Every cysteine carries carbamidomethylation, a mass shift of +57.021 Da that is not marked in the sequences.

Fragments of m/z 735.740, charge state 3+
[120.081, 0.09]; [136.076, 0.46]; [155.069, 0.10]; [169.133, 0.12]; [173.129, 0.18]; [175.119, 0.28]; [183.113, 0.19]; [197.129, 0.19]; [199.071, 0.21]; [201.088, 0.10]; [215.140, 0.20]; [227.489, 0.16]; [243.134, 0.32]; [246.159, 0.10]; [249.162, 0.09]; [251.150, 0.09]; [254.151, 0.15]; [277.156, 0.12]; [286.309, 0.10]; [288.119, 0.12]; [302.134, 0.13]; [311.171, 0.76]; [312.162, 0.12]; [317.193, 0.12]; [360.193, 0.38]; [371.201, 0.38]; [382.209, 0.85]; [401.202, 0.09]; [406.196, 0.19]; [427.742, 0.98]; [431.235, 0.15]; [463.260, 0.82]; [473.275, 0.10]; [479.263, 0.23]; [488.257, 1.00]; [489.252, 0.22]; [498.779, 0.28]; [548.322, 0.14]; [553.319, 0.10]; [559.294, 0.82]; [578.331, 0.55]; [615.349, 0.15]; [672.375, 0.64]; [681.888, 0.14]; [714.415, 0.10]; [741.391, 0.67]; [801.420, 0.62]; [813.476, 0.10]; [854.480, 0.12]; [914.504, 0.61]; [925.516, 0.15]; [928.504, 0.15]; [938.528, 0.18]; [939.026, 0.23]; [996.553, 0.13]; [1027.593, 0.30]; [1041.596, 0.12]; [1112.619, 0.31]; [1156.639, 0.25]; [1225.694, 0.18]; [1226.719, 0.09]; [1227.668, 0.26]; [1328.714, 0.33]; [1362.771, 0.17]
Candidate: [Acetyl]-SSLSEAIIHLAIDLFHQIR
Estimated probability: 0.90
Mods: acetylation on the N-terminus
Calculated monoisotopic mass: 2204.1954 Da
Cleavages seen: 8 of 18
Residues whose order the peaks leave open: S1-L3, S4-I8, H9-L10, L14-F15, H16-I18
Annotation:
* 1112.62 = y9
* 175.12 = y1
* 939.03 = y16^2+i
* 199.07 = b2-18
* 938.53 = y16^2
* 1362.77 = y11
* 928.50 = y7
* 681.89 = y11^2
* 1041.60 = y8
* 813.48 = y6
* 553.32 = y4
* 120.08 = imm(F)

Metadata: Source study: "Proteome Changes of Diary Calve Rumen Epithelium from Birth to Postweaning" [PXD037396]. Species of origin: Bos taurus. Recorded for this sample: strain: Holstein; material: rumen epithelium. Proteins were cut into peptides with trypsin. Instrument and fragmentation method: Q Exactive HF, HCD.